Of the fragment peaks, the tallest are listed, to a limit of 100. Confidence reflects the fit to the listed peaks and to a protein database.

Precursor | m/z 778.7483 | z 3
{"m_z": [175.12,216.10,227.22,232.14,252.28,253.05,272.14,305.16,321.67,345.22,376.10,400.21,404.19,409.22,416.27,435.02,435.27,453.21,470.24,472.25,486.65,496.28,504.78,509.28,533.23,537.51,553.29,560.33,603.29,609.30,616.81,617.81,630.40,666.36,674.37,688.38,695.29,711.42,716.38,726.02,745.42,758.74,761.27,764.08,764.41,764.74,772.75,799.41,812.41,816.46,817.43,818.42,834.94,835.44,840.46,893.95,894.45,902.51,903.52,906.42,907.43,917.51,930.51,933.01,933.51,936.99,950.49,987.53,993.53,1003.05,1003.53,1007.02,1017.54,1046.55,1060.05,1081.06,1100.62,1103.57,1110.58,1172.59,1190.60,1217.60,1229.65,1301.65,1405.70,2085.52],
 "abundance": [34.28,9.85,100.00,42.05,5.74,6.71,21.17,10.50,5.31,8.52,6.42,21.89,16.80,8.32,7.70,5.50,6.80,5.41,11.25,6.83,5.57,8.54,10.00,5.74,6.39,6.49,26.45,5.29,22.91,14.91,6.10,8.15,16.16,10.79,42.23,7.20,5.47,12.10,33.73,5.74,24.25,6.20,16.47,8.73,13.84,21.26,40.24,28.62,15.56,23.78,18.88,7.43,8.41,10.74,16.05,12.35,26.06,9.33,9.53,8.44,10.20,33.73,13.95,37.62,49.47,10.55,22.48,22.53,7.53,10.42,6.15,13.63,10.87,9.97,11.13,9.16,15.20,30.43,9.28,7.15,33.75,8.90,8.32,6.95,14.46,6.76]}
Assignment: PTDRPVPARDEIFEYIIFR
P(correct): 99%
Calculated mass: 2333.2168 Da
Precursor mass error: +2.7 ppm
Cleavages seen: 12 of 18
Protein's organism: Danio rerio
Peak labels:
175.12	y1
435.27	y3
711.42	y5
840.46	y6
987.53	y7
1100.62	y8
1229.65	y9
834.94	y13^2
933.01	y15^2
674.37	y16^3
470.24	b4
666.36	b6
553.29	b10^2
617.81	b11^2
812.41	b14^2
893.95	b15^2
950.49	b16^2
1007.02	b17^2
305.16	y2-NH3
1060.05	y17-NH3^2
1110.58	y18-NH3^2
453.21	b4-NH3
817.43	b8-NH3
409.22	b8-NH3^2
1217.60	b11-NH3
609.30	b11-NH3^2
772.75	parent-H2O^3
835.44	y13^2 iso1
894.45	b15^2 iso1
933.51	y15^2 iso1

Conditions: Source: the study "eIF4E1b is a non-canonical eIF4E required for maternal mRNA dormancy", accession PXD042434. Organism(s): Danio rerio. The protease used was trypsin. Tandem mass spectra were obtained by HCD.